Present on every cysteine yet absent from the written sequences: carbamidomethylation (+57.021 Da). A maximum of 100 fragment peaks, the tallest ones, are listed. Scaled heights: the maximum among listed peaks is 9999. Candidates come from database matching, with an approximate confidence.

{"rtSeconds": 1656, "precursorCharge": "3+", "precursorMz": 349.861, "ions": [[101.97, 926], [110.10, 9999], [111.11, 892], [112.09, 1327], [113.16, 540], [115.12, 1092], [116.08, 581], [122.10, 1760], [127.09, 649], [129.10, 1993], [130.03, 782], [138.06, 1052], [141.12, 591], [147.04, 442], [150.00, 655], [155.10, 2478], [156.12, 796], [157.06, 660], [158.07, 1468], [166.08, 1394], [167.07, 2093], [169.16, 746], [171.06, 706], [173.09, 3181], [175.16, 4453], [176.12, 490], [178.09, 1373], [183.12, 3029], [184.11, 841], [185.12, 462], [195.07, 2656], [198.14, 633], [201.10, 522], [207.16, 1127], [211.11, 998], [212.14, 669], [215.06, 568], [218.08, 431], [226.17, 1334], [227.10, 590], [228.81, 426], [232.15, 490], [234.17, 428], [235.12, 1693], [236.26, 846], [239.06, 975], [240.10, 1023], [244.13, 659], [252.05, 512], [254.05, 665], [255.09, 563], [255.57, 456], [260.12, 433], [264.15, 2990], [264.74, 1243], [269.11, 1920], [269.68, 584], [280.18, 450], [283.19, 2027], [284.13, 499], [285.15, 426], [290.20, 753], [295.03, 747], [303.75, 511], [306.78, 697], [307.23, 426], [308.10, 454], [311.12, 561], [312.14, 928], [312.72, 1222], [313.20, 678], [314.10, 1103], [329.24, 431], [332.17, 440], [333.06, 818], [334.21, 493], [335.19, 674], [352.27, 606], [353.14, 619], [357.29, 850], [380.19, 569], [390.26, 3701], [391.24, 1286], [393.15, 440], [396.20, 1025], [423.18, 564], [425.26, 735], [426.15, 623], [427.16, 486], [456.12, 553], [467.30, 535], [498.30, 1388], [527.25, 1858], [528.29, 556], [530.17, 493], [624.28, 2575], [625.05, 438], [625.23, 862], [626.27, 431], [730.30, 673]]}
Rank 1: HTLAQ(+0.98)ALHR (confidence 90%)
Formula: C45H74N16O13 | Monoisotopic mass: 1046.5621 Da | Intensity explained: 19% | Protein match: Asparagine--tRNA ligase (asnS, P58694) | Residues: 142-150
Peak identities:
immonium H: 110.10
y1-NH3: 158.07
y1: 175.16
a2: 211.11
b2: 239.06
y2: 312.14
b3: 352.27
b4: 423.18
y3: 425.26

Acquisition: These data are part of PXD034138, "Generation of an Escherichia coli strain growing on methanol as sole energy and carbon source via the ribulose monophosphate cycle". The sample was taken from Escherichia coli. The sample: material: cells. Peptides were produced with trypsin as the protease. Analysis was carried out on Orbitrap Fusion Lumos. Fragments were measured at unit resolution, so match them within 0.5 m/z.